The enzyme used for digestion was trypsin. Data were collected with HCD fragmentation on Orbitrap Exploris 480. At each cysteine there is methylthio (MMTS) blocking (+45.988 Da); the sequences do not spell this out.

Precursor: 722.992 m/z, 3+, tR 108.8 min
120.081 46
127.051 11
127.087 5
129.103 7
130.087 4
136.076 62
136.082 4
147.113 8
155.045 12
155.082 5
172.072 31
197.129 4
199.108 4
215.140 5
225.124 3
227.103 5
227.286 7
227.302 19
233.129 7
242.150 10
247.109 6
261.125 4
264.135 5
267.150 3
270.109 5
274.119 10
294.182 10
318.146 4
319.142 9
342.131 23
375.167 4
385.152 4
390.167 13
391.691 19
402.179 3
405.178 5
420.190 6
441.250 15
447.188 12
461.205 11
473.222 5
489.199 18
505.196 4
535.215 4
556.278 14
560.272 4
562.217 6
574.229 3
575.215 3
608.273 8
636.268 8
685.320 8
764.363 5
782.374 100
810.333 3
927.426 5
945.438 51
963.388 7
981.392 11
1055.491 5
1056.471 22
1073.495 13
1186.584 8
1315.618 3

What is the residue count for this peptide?
18 amino acid residues.

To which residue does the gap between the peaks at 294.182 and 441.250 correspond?
Between the peaks lies a gap of 147.068, matching phenylalanine (F), for which the residue mass is 147.068.

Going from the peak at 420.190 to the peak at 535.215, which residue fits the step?
gap=115.025; residue=aspartate (D); residue mass=115.027

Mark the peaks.
147.113: y1 +K | 294.182: y2 +F | 441.250: y3 +F | 556.278: y4 +D | 685.320: y5 +E | 782.374: y6 +P | 391.691: y6^2 | 945.438: y7 +Y | 473.222: y7^2 | 1073.495: y8 +Q | 1186.584: y9 +I | 1315.618: y10 +E | 172.072: b2 +GN | 319.142: b3 +F | 420.190: b4 +T | 535.215: b5 +D | 981.392: b9 | 129.103: y1-18 | 130.087: y1-17 | 764.363: y6-18 | 927.426: y7-18 | 1056.471: y8-17 | 155.045: b2-17 | 402.179: b4-18 | 574.229: b6-18 | 575.215: b6-17 | 963.388: b9-18 | 127.087: int. GP-28 | 155.082: int. GP | 199.108: int. PE-28 | 227.103: int. PE | 233.129: int. PY-28 | 242.150: int. IQ | 261.125: int. PY | 270.109: int. DGP | 318.146: int. GPY | 342.131: int. PED | 390.167: int. PYE | 447.188: int. GPYE | 489.199: int. PEDF | 505.196: int. YPED | 636.268: int. PEDFF | 120.081: immonium F | 136.076: immonium Y

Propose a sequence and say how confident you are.
GNFTDGPYEIQYPEDFFK
Certainty: 0.99